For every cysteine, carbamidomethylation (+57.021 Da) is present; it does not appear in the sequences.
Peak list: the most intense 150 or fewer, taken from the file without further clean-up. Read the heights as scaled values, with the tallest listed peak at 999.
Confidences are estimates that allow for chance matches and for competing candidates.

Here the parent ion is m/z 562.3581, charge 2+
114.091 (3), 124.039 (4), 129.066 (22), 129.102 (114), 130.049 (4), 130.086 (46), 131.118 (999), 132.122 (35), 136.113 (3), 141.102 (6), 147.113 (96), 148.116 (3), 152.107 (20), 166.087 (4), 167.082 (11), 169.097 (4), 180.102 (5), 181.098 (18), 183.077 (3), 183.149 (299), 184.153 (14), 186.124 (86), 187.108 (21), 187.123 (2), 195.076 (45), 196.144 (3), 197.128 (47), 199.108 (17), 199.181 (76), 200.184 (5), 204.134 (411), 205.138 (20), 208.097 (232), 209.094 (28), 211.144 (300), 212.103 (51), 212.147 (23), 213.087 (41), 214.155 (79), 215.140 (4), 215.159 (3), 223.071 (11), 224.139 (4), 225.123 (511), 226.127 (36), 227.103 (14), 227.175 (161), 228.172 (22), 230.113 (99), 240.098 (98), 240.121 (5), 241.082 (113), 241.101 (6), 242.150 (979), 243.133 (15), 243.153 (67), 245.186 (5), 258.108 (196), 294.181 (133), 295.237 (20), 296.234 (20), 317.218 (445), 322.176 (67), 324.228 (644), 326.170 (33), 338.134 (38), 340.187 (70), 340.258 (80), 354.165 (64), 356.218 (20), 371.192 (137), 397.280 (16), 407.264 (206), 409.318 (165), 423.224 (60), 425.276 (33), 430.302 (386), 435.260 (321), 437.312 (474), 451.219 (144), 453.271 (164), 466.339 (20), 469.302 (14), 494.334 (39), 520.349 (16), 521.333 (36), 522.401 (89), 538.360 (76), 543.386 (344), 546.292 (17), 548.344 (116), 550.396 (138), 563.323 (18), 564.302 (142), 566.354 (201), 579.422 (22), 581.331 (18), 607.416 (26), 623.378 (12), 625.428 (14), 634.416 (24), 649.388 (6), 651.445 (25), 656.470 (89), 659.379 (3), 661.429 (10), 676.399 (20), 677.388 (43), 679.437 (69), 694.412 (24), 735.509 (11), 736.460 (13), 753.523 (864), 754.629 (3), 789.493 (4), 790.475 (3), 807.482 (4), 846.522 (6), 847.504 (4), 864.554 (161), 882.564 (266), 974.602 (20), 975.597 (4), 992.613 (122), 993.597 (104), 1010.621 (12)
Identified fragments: 147.11 y_1 +K, 204.13 y_2 +G, 317.22 y_3 +L, 430.30 y_4 +L, 543.39 y_5 +L, 656.47 y_6 +I, 753.52 y_7 +P, 882.56 y_8 +E, 1010.62 y_9 +Q, 242.15 b_2 +LQ, 371.19 b_3 +E, 581.33 b_5 +PI, 694.41 b_6 +L, 129.10 y_1-H2O, 130.09 y_1-NH3, 186.12 y_2-H2O, 187.11 y_2-NH3, 864.55 y_8-H2O, 992.61 y_9-H2O, 993.60 y_9-NH3, 224.14 b_2-H2O, 225.12 b_2-NH3, 354.17 b_3-NH3, 451.22 b_4-NH3, 564.30 b_5-NH3, 676.40 b_6-H2O, 677.39 b_6-NH3, 789.49 b_7-H2O, 790.48 b_7-NH3, 214.16 a_2, 183.15 int PI-CO, 199.11 int EP-CO, 199.18 int IL-CO, 209.09 int EP-H2O, 211.14 int PI, 227.10 int EP, 227.18 int IL, 230.11 int QE-CO, 240.10 int QE-H2O, 258.11 int QE, 322.18 int EPI-H2O, 324.23 int PIL, 340.19 int EPI, 340.26 int ILL, 397.28 int LLLG, 437.31 int PILL, 453.27 int EPIL, 550.40 int PILLL, 607.42 int PILLLG, 148.12 y_1 iso1, 184.15 int PI-CO iso1, 200.18 int IL-CO iso1, 205.14 y_2 iso1, 212.15 int PI iso1, 215.16 a_2 iso1, 226.13 b_2-NH3 iso1, 241.10 int QE-H2O iso1, 243.15 b_2 iso1
Best match: LQEPILLLGK
Posterior probability: 99%
Mods: none
Theoretical neutral mass: 1122.7012 Da
Error: +0.4 ppm
Intensity explained: 71%
Backbone bonds with an ion: 9 of 9
Order not shown by the fragments: none

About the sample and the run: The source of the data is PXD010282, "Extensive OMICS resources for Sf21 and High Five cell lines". The study covers Spodoptera frugiperda and Trichoplusia ni. The sample: strain: Sf21; material: cells; extract: tryptic peptides, high pH reversed-phase prefractionated; method: MaxQuant Andromeda peak list, HCD FTMS. Digestion was done with trypsin. Fragment peaks have been charge-reduced to 1+ wherever their charge could be determined.